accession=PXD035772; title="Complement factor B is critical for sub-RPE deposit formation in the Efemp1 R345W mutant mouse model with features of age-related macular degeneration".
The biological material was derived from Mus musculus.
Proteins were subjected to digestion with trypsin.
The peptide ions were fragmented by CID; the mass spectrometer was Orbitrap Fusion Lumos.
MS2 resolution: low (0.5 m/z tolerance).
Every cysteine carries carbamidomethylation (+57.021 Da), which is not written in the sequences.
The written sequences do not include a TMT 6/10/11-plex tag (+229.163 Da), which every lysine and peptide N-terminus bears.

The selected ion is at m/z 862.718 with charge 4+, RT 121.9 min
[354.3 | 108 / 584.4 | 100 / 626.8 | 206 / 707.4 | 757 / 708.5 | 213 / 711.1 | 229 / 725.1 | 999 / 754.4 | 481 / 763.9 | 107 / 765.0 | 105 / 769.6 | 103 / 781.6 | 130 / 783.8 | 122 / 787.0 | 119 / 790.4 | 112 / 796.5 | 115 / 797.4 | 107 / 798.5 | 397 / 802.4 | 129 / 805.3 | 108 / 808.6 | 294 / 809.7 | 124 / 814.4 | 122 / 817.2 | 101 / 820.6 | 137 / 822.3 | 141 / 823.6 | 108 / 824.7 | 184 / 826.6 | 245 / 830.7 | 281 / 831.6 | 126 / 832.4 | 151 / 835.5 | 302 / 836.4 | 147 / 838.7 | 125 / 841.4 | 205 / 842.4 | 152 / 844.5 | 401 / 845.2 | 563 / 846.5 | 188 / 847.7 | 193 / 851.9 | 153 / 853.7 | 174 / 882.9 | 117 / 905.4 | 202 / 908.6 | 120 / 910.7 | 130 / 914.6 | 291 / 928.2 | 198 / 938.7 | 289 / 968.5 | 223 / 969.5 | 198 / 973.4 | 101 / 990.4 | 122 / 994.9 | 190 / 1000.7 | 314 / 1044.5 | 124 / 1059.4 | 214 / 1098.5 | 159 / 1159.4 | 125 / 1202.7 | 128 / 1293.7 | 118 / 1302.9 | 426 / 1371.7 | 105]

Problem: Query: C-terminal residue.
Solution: R, arginine.

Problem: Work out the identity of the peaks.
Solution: 707.4 = y7, 354.3 = y7^2, 844.5 = y8, 1044.5 = y10, 787.0 = y15^2, 1000.7 = y19^2, 1098.5 = y21^2, 584.4 = b3, 910.7 = b6, 626.8 = b10^2, 725.1 = b12^2, 938.7 = b16^2, 994.9 = b17^2, 1059.4 = b18^2, 1159.4 = b20^2, 1302.9 = b23^2, 1371.7 = b24^2, 1293.7 = b23-H2O^2, 1202.7 = y12 or b21^2, 708.5 = y7 isotope

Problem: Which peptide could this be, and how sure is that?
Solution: VRVPTQPTSGPVPTTQIQEASAEHPPAVAPR, 0.99

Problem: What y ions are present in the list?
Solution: y7, y8, y10, y15, y19 and y21.